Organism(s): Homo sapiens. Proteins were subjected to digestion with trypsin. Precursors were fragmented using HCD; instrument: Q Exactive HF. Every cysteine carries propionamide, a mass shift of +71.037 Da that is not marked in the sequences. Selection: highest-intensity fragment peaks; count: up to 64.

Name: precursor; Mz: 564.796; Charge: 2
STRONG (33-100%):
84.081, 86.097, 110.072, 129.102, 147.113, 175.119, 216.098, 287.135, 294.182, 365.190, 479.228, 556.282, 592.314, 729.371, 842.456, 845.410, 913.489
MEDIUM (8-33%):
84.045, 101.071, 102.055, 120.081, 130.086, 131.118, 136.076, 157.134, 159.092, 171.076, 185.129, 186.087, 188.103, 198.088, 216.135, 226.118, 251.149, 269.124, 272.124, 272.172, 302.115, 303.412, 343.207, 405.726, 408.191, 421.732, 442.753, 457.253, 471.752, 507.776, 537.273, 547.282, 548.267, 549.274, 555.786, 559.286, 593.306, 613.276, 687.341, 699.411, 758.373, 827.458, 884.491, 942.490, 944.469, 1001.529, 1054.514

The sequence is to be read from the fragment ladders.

The neutral mass of the precursor (m/z 564.796, 2+) is 1127.577 Da.

In the y series, reading runs from the C-terminus and begins at water plus a proton (19.018):
y1 147.113: +128.095 = K
y3 408.191: +261.078 = a gap that could be C(+71.04) + S, or M(+15.99) + N
y4 479.228: +71.037 = A
y5 592.314: +113.086 = L/I
y6 729.371: +137.057 = H
y7 842.456: +113.085 = L/I
y8 913.489: +71.033 = A
From the last y ion to the whole peptide (MH+): 215.10 = a gap that could be N + T, or Q + S

The b series is read from the N-terminus and starts from a proton (1.007):
b2 216.098: +215.091 = a gap that could be N + T, or Q + S
b3 287.135: +71.037 = A
b5 537.273: +250.138 = a gap that could be H + L/I

Result: {215.091}ALHLA{261.078}K, incomplete where a mass is shown. Mass does not tell L from I, so L stands for either.

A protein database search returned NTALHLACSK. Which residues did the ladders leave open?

NT weighs 215.091, for the gap of 215.091.
C[+71.0371]S weighs 261.078, for the gap of 261.078.
The whole peptide comes to 1127.576 Da, against 1127.577 measured.

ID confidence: near certain
Matched peaks:
mz,ion
84.081,immonium K-NH3
86.097,immonium L/I
110.072,immonium H
129.102,y1-H2O+
130.086,y1-NH3+
147.113,y1+
157.134,internal AL-CO
185.129,internal AL
188.103,a2+
198.088,b2-H2O+
216.098,b2+
216.135,y2-H2O+
251.149,internal LH
269.124,b3-H2O+
287.135,b3+
365.190,y6++
408.191,y3+
421.732,y7++
457.253,y8++
479.228,y4+
507.776,y9++
537.273,b5+
555.786,precursor-H2O++
556.282,precursor-NH3++
592.314,y5+
729.371,y6+
842.456,y7+
913.489,y8+